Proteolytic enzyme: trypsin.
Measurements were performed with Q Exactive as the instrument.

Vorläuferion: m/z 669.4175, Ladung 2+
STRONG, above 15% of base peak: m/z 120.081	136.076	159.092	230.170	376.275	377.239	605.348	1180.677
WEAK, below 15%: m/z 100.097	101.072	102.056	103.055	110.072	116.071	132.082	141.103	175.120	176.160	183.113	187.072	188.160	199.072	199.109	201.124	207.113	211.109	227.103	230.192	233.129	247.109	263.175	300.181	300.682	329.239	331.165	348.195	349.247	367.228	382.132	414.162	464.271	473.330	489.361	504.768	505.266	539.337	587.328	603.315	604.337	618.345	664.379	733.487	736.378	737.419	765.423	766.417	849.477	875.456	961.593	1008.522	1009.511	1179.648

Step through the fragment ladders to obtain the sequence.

Since the precursor at m/z 669.4175 has charge 2+, its neutral mass is 1336.820 Da.

From the C-terminus, the y series, with water plus one proton (19.018) as its origin:
y1 376.275: +357.257 = K(+229.16)
y2 489.361: +113.086 = L/I
y4 733.487: +244.126 = a gap, perhaps F + P, or L/I + M
y6 961.593: +228.106 = a gap, perhaps D + L/I, or E + V, or M + P
Remainder from the last y ion to MH+: 376.23 = F with the terminal +229.16

Stepping through the b ions from the N-terminus, beginning from a proton (1.007):
b1 377.239: +376.232 = F with the terminal +229.16
b3 605.348: +228.109 = a gap, perhaps D + L/I, or E + V, or M + P
b4 736.378: +131.030 = M
b5 849.477: +113.099 = L/I
MH+ - H2O - last b ion: 470.34 = a gap, perhaps K(+229.16) + L/I

Combined: [TMT6plex]-F<gap 228.109>MLLK[TMT6plex]. These steps give only the mass of each gap. L is written for L/I.

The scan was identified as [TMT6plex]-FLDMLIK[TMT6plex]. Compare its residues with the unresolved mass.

The gap of 228.109 is LD, calculated 228.111.
Calculated mass 1336.819 Da; observed 1336.820 Da.

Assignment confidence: 90%
Interpreted peaks:
376.275 y1
489.361 y2
733.487 y4
961.593 y6
377.239 b1
605.348 b3
736.378 b4
849.477 b5
587.328 b3-H2O
349.247 a1
120.081 Imm-F
230.170 intact tag